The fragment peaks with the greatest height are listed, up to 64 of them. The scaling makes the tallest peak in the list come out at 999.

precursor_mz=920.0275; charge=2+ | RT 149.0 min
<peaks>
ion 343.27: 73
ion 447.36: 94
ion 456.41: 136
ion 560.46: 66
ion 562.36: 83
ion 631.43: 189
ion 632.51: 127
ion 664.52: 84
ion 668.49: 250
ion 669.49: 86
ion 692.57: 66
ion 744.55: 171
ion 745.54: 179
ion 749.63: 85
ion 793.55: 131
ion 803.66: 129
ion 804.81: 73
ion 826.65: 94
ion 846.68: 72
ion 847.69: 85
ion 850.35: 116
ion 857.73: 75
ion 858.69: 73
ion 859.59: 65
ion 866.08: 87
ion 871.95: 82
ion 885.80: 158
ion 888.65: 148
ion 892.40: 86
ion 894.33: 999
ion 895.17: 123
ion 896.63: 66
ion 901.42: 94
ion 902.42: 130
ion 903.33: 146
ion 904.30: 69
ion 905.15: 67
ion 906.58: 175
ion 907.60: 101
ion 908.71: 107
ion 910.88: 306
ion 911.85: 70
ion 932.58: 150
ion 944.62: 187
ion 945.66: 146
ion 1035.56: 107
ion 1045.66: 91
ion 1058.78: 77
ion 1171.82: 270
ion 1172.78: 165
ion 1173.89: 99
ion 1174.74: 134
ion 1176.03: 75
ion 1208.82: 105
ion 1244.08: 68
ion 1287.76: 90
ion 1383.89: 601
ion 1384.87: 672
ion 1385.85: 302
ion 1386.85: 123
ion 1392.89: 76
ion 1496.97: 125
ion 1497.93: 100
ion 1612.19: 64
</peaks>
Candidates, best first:
1) KVDLPDNLSIIALTNGR [high]
Elemental formula: C80H139N23O26; Bonds covered: 9 of 16; Protein match: VWFD domain-containing protein (A0A516EZ61); Protein positions: 213-229; Measured neutral mass: 1838.040 Da
Fragment annotation:
ion	m/z
b3+	343.27
y4+	447.36
b4+	456.41
y5+	560.46
y6+	631.43
b6+	668.49
b6+ 13C	669.49
y13++	692.57
y7+	744.55
y8+	857.73
p-H2O++	910.88
y9+	944.62
y11+	1171.82
y11+ 13C	1172.78
b11+	1208.82
y13+	1383.89
b13+	1392.89
y14+	1496.97
y14+ 13C	1497.93

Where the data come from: organism=Amphora coffeiformis. The study identifies the proteins of the adhesive trails secreted by the gliding fouling diatom Amphora coffeaeformis. Adhesive material was analysed crude or as a gel-filtration-purified high-molecular-weight (HMW) component, either native or deglycosylated with anhydrous HF, by GeLC-MS/MS, with each gel lane cut into slices. Conditions of this sample: material: adhesive trail material. Enzymatic digestion was performed using trypsin. Fragmentation: CID. MS2 resolution: low (0.5 m/z tolerance).